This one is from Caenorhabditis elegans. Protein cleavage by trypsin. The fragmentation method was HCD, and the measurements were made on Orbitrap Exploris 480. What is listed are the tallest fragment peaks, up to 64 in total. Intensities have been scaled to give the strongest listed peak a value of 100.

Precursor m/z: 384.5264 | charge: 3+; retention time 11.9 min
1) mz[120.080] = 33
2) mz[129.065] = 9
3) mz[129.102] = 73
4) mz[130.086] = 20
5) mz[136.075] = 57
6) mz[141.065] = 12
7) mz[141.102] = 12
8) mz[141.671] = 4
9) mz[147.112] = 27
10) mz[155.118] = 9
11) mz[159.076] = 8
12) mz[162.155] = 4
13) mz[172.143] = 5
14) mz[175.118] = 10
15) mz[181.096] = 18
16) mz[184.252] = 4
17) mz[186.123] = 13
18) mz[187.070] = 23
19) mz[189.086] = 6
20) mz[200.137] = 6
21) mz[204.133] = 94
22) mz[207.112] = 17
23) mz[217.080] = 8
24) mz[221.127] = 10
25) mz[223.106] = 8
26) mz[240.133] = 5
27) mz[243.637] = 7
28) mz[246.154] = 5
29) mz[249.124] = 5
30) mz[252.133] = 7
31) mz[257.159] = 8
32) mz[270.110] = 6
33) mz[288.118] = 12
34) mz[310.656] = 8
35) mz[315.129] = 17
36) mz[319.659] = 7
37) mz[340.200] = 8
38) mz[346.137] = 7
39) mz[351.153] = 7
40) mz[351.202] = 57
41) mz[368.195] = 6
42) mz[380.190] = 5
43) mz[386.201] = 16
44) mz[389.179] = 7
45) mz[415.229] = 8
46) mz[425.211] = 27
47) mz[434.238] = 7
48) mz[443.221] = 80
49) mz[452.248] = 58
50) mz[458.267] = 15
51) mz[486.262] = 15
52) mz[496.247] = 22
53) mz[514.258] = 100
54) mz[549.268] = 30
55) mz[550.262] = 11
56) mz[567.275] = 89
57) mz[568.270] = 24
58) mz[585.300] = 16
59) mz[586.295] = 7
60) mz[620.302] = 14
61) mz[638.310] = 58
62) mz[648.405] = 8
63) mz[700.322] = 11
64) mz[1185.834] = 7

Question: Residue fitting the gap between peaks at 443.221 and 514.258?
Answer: A gap of 71.037 fits alanine (A), residue mass 71.037.

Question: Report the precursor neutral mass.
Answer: Neutral mass = 3 × (m/z − 1.00728) = 1150.557 Da.

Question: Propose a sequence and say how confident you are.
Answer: KAGEGAADTFGK (confidence 99%)

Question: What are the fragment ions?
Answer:
120.080	b3-H2O++
129.065	internal-AG
129.102	y1-H2O
130.086	y1-NH3
147.112	y1
159.076	internal-GE-CO
172.143	a2
186.123	y2-H2O
187.070	internal-GE
189.086	internal-DT-CO
200.137	b2
204.133	y2
217.080	internal-DT
221.127	internal-TF-CO
240.133	b3-NH3
249.124	internal-TF
257.159	b3
288.118	internal-ADT
310.656	y6-H2O++
315.129	internal-AGEG
319.659	y6++
351.202	y3
386.201	b4
415.229	a5
425.211	b5-H2O
434.238	y4-H2O
443.221	b5
452.248	y4
486.262	a6
496.247	b6-H2O
514.258	b6
549.268	y5-H2O
567.275	y5
568.270	b7-NH3
585.300	b7
620.302	y6-H2O
638.310	y6
700.322	b8